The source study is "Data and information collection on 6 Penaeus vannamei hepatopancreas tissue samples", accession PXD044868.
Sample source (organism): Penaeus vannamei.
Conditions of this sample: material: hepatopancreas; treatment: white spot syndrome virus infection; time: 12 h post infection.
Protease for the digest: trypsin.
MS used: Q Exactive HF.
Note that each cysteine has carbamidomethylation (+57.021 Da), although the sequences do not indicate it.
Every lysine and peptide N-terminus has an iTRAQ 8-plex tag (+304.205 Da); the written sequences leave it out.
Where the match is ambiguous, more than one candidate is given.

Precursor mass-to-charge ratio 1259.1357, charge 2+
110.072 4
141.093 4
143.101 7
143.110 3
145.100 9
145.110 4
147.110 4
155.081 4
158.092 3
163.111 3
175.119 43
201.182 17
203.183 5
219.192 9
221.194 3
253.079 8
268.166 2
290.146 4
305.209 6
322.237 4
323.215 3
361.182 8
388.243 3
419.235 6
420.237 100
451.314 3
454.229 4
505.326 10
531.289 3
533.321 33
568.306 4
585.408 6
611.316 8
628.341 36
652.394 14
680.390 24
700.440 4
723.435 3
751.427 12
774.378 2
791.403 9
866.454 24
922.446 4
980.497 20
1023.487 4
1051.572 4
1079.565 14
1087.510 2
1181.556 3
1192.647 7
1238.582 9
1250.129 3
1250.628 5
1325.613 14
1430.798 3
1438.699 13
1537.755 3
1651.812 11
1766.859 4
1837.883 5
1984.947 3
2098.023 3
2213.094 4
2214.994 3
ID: DLFAN[+0.9840]NVLSGGTTMYPGIADR
ID confidence: 99%
Other contenders: none found
Elemental formula: C103[13C]7H173N28[15N]O36S
Monoisotopic mass: 2516.2524 Da
Precursor error: +1.8 ppm
Cleavages seen: 18 of 20
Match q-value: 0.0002
Neutral mass: 2516.257 Da
Residues the ladder does not order: G11-T12, G17-I18
Ion assignments:
  175.119 y1
  290.146 y2
  361.182 y3
  531.289 y5
  628.341 y6
  791.403 y7
  922.446 y8
  1023.487 y9
  1181.556 y11
  1238.582 y12
  1325.613 y13
  1438.699 y14
  1537.755 y15
  1651.812 y16
  1837.883 y18
  1984.947 y19
  2098.023 y20
  420.237 b1
  533.321 b2
  680.390 b3
  751.427 b4
  866.454 b5
  980.497 b6
  1079.565 b7
  1192.647 b8
  158.092 y1-NH3
  611.316 y6-NH3
  774.378 y7-NH3
  505.326 a2
  652.394 a3
  723.435 a4
  1051.572 a7
  1250.129 parent-H2O 2+
  1250.628 parent-NH3 2+
  155.081 internal-PG
  268.166 internal-PGI
  454.229 internal-PGIAD